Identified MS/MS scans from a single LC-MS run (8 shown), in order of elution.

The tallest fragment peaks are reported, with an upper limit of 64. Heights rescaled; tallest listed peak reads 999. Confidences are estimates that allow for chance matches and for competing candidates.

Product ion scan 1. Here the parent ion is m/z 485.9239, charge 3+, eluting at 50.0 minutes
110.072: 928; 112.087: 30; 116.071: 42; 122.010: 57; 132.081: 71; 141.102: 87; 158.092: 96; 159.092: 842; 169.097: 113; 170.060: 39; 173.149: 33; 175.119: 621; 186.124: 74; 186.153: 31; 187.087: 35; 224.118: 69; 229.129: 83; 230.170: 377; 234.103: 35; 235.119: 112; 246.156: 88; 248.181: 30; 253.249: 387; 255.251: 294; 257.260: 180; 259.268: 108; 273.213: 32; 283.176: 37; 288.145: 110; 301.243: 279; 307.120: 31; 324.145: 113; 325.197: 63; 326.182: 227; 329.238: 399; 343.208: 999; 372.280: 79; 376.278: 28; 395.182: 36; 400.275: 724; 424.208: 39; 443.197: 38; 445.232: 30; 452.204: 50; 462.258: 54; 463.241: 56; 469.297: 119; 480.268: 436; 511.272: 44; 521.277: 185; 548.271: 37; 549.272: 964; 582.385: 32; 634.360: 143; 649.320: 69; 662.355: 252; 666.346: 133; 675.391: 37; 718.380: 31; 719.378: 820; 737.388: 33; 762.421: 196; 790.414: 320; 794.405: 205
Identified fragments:
110.072 → imm H
112.087 → imm R-17
141.102 → internal PA-28
158.092 → y1-17
159.092 → imm W
169.097 → internal PA
175.119 → y1
229.129 → y2-17
230.170 → intact tag
235.119 → internal HP
246.156 → y2
301.243 → a1
324.145 → internal WH
325.197 → y3-18
326.182 → y3-17
329.238 → b1
343.208 → y3
372.280 → a2
395.182 → internal AWH
400.275 → b2
452.204 → internal GAWH
462.258 → y4-18
463.241 → y4-17
480.268 → y4
521.277 → a3
548.271 → b8-18(2+)
549.272 → b3
634.360 → a4
649.320 → y5-17
662.355 → b4
666.346 → y5
719.378 → b5
737.388 → y6
762.421 → a6
790.414 → b6
794.405 → y7
Interpretation: [+229.1629]-VAC[+45.9877]IGAWHPAR
Estimated confidence: strong

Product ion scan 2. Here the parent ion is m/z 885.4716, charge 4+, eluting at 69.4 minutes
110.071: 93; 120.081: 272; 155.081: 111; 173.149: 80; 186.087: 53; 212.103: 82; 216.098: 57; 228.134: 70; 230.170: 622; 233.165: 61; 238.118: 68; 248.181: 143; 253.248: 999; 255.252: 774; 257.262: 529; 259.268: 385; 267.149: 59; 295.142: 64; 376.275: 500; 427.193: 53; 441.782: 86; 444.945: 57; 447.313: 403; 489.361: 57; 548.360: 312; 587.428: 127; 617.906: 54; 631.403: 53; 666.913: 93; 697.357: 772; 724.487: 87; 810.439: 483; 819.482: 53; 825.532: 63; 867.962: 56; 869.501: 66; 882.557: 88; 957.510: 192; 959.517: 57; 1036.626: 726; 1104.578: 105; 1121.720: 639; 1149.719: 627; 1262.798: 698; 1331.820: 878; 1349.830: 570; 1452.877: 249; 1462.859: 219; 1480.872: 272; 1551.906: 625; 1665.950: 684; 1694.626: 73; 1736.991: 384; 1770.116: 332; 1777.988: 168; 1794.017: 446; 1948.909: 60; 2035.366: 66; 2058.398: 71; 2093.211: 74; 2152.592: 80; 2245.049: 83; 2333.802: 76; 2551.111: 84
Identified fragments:
110.071 → imm H
120.081 → imm F
155.081 → internal GP
186.087 → internal AN
212.103 → internal GPG
216.098 → internal TN
230.170 → intact tag
267.149 → internal FF-28
295.142 → internal FF
376.275 → y1
427.193 → internal PGTNG
441.782 → b4(2+)
447.313 → y2
548.360 → y3
587.428 → b1
697.357 → y4
724.487 → b2
810.439 → y5
825.532 → b3
882.557 → b4
957.510 → y6
1036.626 → b6
1104.578 → y7
1121.720 → a7
1149.719 → b7
1262.798 → b8
1331.820 → b9-18
1349.830 → b9
1452.877 → a10
1462.859 → b10-18
1480.872 → b10
1551.906 → b11
1665.950 → b12
1736.991 → b13
1794.017 → b14
Interpretation: [+229.1629]-K[+229.1629]HTGPGILSMANAGPGTNGSQFFIC[+45.9877]TAK[+229.1629]
Estimated confidence: strong

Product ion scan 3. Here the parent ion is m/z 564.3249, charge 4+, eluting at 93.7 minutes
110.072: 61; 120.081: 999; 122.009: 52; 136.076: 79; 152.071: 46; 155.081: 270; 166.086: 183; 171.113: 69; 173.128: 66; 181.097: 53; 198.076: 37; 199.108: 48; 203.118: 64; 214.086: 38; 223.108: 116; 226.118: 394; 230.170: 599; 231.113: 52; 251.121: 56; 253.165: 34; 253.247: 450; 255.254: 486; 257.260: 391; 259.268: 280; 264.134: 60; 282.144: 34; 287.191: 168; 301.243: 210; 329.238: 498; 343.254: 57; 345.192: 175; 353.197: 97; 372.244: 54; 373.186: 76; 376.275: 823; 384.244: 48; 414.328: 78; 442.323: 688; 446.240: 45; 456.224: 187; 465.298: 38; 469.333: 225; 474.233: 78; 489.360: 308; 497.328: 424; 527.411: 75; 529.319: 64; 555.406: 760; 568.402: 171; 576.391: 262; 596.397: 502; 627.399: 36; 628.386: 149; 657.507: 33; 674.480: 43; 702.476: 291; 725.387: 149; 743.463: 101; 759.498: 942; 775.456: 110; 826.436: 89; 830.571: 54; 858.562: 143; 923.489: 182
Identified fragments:
120.081 → imm F
155.081 → internal PG
171.113 → internal TP-28
181.097 → internal TP-18
199.108 → internal TP
226.118 → internal PGA
230.170 → intact tag
301.243 → a1
329.238 → b1
373.186 → internal PGAF
376.275 → y1
414.328 → a2
442.323 → b2
474.233 → internal PGAFT
489.360 → y2
527.411 → a3
555.406 → b3
576.391 → y3
674.480 → a4
702.476 → b4
725.387 → y4
759.498 → b5
826.436 → y5
830.571 → a6
858.562 → b6
923.489 → y6
Interpretation: [+229.1629]-VIIFGVPGAFTPTC[+45.9877]SLK[+229.1629]
Estimated confidence: strong

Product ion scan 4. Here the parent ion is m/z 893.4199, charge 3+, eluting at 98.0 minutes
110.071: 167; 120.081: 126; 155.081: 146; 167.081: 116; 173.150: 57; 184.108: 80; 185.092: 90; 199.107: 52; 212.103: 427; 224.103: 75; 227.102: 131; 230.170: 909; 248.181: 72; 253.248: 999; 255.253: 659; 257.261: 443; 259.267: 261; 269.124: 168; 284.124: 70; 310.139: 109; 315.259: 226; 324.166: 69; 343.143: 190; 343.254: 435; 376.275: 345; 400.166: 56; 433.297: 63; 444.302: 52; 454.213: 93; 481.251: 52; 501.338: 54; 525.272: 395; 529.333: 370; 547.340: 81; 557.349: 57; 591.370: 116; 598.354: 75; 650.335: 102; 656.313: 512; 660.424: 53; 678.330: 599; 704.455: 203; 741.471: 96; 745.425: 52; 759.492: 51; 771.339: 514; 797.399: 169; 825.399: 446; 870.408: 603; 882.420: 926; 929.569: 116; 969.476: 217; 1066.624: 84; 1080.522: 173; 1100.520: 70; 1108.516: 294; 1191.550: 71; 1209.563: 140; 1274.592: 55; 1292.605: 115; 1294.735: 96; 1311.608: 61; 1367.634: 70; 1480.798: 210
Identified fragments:
120.081 → imm F
155.081 → internal GP
184.108 → internal PN-28
199.107 → internal PE-28
212.103 → internal PN
227.102 → internal PE
230.170 → intact tag
269.124 → internal GPN
284.124 → internal GPE
315.259 → a1
343.143 → internal PNM
343.254 → b1
376.275 → y1
400.166 → internal GPNM
501.338 → a2
525.272 → y2
529.333 → b2
650.335 → a3
656.313 → y3
678.330 → b3
771.339 → y4
797.399 → a4
825.399 → b4
870.408 → y5
882.420 → b5
969.476 → y6
1080.522 → a7
1100.520 → y7
1108.516 → b7
1191.550 → b8-18
1209.563 → b8
1292.605 → b9-18
1311.608 → y9
1367.634 → b10
Interpretation: [+229.1629]-IWC[+45.9877]FGPETTGPNMVVDMC[+45.9877]K[+229.1629]
Estimated confidence: strong

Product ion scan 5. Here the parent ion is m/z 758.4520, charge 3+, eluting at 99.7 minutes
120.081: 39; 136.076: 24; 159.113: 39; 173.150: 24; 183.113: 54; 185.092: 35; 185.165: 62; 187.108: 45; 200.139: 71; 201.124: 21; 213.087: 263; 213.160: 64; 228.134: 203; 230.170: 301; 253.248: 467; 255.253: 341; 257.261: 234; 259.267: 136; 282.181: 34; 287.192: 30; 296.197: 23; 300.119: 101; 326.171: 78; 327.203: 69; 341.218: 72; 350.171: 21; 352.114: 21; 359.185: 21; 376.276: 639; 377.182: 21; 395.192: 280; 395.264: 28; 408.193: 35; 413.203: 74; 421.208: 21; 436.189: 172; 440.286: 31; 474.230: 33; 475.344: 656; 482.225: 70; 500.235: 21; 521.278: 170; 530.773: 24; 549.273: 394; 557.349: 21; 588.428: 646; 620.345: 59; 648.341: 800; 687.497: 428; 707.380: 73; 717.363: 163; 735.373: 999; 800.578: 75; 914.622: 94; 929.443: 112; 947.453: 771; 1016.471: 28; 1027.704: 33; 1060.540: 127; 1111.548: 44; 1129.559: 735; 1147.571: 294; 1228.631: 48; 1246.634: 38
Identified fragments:
159.113 → internal VS-28
183.113 → internal LS-18
185.092 → internal SP
185.165 → internal IV-28
187.108 → internal VS
200.139 → internal LN-28
201.124 → internal LS
213.087 → internal PD
213.160 → internal IV
228.134 → internal LN
230.170 → intact tag
287.192 → b1
300.119 → internal SPD
326.171 → internal PDL
327.203 → internal VLN
341.218 → internal LNL
376.276 → y1
408.193 → a2
413.203 → internal SPDL
436.189 → b2
440.286 → internal VLNL
475.344 → y2
521.278 → a3
549.273 → b3
588.428 → y3
620.345 → a4
648.341 → b4
687.497 → y4
707.380 → a5
717.363 → b5-18
735.373 → b5
800.578 → y5
914.622 → y6
929.443 → b7-18
947.453 → b7
1027.704 → y7
1060.540 → b8
1129.559 → b9-18
1147.571 → b9
1228.631 → b10-18
1246.634 → b10
Interpretation: [+229.1629]-GC[+45.9877]IVSPDLSVLNLVIVK[+229.1629]
Estimated confidence: strong

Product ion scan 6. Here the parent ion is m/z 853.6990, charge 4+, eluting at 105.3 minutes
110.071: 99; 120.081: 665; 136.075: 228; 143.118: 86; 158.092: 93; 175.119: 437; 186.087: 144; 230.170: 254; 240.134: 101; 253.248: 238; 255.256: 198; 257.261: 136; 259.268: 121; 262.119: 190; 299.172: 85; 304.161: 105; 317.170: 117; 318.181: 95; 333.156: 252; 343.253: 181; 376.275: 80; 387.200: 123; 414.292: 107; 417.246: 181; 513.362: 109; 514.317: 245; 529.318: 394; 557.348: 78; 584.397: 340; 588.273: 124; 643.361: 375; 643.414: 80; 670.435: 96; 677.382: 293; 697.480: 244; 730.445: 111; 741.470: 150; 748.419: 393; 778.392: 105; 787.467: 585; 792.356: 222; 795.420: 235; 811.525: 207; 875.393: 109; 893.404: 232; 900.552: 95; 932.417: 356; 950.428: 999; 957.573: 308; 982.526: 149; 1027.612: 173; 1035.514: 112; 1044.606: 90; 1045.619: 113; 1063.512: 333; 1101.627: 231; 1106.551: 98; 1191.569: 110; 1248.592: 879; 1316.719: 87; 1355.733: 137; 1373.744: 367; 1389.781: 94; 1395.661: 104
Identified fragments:
120.081 → imm F
158.092 → y1-17
175.119 → y1
186.087 → internal QG
230.170 → intact tag
262.119 → internal FN
299.172 → internal GLQ
304.161 → y2
318.181 → internal GFL
333.156 → internal QGF
343.253 → b1
414.292 → b2
417.246 → y3
529.318 → b3
643.361 → b4
643.414 → y5
730.445 → y6
787.467 → y7
792.356 → b5
875.393 → b6-18
893.404 → b6
900.552 → y8
932.417 → b7-18
950.428 → b7
957.573 → y9
1035.514 → a8
1044.606 → y10
1063.512 → b8
1101.627 → y11
1191.569 → b9
1248.592 → b10
1316.719 → y14
1355.733 → y15-18
1373.744 → y15
1395.661 → b11
Interpretation: [+229.1629]-LADNC[+45.9877]TGLQGFLVFNAVGGGTGSGLGSLLLER
Estimated confidence: strong
Probably co-isolated: (+229.16)-LGLALNFSVFYYEILNSPDR, 3+, precursor 854.12. Ions: y3 387.200, b3 513.362, b4 584.397, y5 588.273, b5 697.480, b6 811.525, b8 1045.619, y9 1106.551

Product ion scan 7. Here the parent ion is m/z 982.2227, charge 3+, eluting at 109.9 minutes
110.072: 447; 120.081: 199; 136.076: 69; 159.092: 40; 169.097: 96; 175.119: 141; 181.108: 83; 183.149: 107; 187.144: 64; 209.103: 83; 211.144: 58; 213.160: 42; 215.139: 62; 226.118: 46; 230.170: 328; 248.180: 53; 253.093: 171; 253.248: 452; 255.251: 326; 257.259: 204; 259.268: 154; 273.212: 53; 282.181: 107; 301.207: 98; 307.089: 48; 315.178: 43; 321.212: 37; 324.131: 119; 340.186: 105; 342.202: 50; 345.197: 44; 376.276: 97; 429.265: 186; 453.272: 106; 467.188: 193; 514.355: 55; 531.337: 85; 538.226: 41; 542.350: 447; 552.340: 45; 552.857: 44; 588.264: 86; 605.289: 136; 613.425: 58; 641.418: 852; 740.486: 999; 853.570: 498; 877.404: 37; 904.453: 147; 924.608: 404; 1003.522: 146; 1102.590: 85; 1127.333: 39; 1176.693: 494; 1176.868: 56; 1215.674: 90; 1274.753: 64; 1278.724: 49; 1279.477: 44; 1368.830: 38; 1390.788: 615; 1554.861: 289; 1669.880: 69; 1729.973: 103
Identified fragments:
110.072 → imm H
159.092 → imm W
169.097 → internal PA
175.119 → y1
181.108 → internal AH-28
183.149 → internal PI-28
209.103 → internal AH
211.144 → internal PI
213.160 → internal LV
230.170 → intact tag
253.093 → internal HD
273.212 → a1
282.181 → internal LPA
301.207 → b1
307.089 → y2-17
324.131 → internal AHD
340.186 → internal PIE
342.202 → internal ELV
429.265 → b2
453.272 → internal PIEL
467.188 → internal HDVD
514.355 → a3
531.337 → b8(2+)
542.350 → b3
552.340 → internal PIELV
588.264 → y5-17
605.289 → y5
613.425 → a4
641.418 → b4
740.486 → b5
853.570 → b6
904.453 → y7
924.608 → b7
1003.522 → y8
1102.590 → y9
1176.693 → b9
1215.674 → y10
1390.788 → b11
1554.861 → y13
1669.880 → y14
1729.973 → b14
Interpretation: [+229.1629]-AQLVVIAHDVDPIELVVWLPALC[+45.9877]R
Estimated confidence: strong

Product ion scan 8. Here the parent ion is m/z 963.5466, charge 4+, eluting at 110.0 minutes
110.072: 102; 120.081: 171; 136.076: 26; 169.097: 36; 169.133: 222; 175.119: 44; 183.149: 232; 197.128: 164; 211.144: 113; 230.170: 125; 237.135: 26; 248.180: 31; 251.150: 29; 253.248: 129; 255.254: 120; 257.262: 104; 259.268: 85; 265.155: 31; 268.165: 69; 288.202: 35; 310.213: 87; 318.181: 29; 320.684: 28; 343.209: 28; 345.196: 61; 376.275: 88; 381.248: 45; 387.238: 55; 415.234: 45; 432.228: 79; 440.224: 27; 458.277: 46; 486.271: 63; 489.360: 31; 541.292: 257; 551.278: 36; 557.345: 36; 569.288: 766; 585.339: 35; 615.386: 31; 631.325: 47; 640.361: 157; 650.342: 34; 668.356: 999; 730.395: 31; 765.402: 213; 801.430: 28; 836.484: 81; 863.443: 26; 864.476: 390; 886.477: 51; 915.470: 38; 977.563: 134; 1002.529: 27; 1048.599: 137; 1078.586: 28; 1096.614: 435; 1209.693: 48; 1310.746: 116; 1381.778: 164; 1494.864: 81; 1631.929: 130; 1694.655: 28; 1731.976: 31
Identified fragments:
110.072 → imm H
120.081 → imm F
169.097 → internal AP
169.133 → internal VP-28
175.119 → y1
183.149 → internal PL-28
197.128 → internal VP
211.144 → internal PL
230.170 → intact tag
237.135 → internal HV
251.150 → internal HL
268.165 → internal PIG
310.213 → internal PVL
318.181 → internal IGF
343.209 → y3
345.196 → b1
381.248 → internal PVLA
415.234 → internal PIGF
432.228 → b2
440.224 → y4-17
486.271 → internal PIGFA
541.292 → a3
551.278 → b3-18
569.288 → b3
585.339 → internal PIGFAV
640.361 → a4
650.342 → b4-18
668.356 → b4
765.402 → b5
836.484 → a6
864.476 → b6
886.477 → y9
977.563 → b7
1048.599 → b8
1096.614 → y11
1209.693 → y12
1310.746 → y13
1381.778 → y14
1494.864 → y15
1631.929 → y16
Interpretation: (+229.16)-DSHVPVLAPLPIGFAVFMVHLATIPITGTGINPAR
Estimated confidence: very strong

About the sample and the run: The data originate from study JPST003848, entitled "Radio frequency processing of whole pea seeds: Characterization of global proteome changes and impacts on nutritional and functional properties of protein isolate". The material is from Lathyrus oleraceus subsp. oleraceus. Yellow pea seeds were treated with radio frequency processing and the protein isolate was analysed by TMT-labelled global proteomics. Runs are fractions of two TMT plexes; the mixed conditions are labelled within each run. Digestion: trypsin. The spectra were recorded on Q Exactive.